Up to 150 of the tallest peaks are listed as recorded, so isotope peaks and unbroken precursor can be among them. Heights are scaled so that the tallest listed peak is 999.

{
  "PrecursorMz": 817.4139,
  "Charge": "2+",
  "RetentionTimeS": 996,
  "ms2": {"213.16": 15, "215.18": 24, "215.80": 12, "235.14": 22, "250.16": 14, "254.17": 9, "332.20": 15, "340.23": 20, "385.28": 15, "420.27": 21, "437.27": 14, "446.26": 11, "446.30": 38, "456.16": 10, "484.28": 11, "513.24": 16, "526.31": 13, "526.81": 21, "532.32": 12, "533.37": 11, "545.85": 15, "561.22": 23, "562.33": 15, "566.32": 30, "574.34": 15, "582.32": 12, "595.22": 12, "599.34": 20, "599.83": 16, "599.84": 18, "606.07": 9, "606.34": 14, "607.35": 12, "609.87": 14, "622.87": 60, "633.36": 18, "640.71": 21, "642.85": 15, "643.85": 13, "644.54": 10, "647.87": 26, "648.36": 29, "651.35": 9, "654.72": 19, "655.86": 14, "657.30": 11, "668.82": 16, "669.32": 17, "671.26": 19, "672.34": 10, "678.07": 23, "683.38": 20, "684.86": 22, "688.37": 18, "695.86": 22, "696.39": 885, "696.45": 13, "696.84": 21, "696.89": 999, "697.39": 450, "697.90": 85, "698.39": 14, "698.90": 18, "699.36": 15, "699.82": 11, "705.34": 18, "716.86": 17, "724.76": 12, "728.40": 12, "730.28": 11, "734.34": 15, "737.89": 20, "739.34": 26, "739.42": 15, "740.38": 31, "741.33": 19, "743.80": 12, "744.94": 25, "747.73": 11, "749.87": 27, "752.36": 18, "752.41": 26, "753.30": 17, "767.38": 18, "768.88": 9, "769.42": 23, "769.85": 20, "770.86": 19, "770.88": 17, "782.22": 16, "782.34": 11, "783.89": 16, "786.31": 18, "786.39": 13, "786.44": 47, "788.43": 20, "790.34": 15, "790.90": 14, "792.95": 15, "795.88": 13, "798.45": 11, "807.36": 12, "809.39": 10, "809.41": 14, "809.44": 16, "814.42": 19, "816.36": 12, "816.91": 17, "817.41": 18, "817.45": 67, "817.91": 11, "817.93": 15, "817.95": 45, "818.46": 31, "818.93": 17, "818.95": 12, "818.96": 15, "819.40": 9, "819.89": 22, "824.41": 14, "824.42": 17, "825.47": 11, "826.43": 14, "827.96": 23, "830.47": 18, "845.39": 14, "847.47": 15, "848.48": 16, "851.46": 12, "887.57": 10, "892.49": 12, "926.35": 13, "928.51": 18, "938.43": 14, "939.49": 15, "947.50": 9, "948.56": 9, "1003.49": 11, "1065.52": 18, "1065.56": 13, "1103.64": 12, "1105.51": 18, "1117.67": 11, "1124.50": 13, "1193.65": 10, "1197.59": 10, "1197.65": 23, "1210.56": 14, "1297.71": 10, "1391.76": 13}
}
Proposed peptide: EIPPPQWPQDGKIE
Probability correct: 98%
Could also be: none in contention
Share of listed intensity explained: 23%; Measured neutral mass: 1632.813 Da; Residues whose order the peaks leave open: E1-I2, P5-W7, P8-Q9, G11-E14
Peak annotations:
446.30,y_4
561.22,y_5
786.44,y_7
1197.65,y_10
647.87,y_11²⁺
696.39,y_12²⁺
769.42,y_7-NH3
420.27,b_4-NH3
215.18,a_2

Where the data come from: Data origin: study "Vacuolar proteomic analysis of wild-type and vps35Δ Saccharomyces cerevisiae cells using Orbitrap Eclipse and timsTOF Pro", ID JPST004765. The biological material was derived from Saccharomyces cerevisiae. Recorded for this sample: strain: BY4741; material: isolated vacuoles; genotype: wild type; time: stationary phase. Enzyme: trypsin. Fragment tolerance: 0.5 m/z.